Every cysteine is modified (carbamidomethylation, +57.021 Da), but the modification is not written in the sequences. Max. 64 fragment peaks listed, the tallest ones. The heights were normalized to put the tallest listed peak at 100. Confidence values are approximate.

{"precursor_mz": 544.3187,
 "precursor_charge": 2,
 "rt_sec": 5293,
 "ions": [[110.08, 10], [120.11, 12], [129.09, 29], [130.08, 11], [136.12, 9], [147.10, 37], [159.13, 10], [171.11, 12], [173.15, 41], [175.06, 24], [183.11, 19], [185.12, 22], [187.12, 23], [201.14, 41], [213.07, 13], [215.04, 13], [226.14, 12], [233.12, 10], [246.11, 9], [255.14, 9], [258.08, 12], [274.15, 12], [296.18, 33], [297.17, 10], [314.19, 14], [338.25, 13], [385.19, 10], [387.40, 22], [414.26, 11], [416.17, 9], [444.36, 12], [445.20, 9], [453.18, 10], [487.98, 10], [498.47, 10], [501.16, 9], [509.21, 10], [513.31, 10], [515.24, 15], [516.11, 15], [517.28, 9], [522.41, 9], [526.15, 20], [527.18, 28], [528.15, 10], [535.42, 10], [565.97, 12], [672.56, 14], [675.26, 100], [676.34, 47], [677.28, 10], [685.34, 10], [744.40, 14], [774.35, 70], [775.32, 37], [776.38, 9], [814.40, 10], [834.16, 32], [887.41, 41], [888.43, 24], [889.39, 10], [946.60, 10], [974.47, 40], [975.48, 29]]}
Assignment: ISLVCQIVR
Posterior probability: 99%
Next best: nothing close
Monoisotopic mass: 1086.6220 Da; Precursor error: +0.8 ppm; Intensity explained: 52%; Protein match: Dedicator of cytokinesis protein 5 (Dock5, B2RY04); Residues: 294-302; Measured neutral mass: 1086.623 Da; Order taken from the database: Q6-I7
Peak labels:
a2: 173.15
y1: 175.06
b2-18: 183.11
b2: 201.14
y4^2+: 258.08
y2: 274.15
b3-18: 296.18
b3: 314.19
y5^2+: 338.25
y7^2+: 444.36
y4: 515.24
precursor-18^2+: 535.42
y5: 675.26
y5 iso1: 676.34
y6: 774.35
y6 iso1: 775.32
b7: 814.40
y7: 887.41
y7 iso1: 888.43
y8: 974.47
y8 iso1: 975.48

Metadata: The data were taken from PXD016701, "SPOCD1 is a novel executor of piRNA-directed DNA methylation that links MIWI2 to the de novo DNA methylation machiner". The analysed material came from Mus musculus. Sample conditions: material: foetal testis; time: embryonic day 16.5; genotype: Spocd1 HA-tagged (Spocd1HA/+); treatment: benzonase; extract: anti-HA immunoprecipitation. The digesting enzyme was trypsin. Instrument: Orbitrap Fusion Lumos (fragmentation by HCD). Fragments were measured at unit resolution, so match them within 0.5 m/z.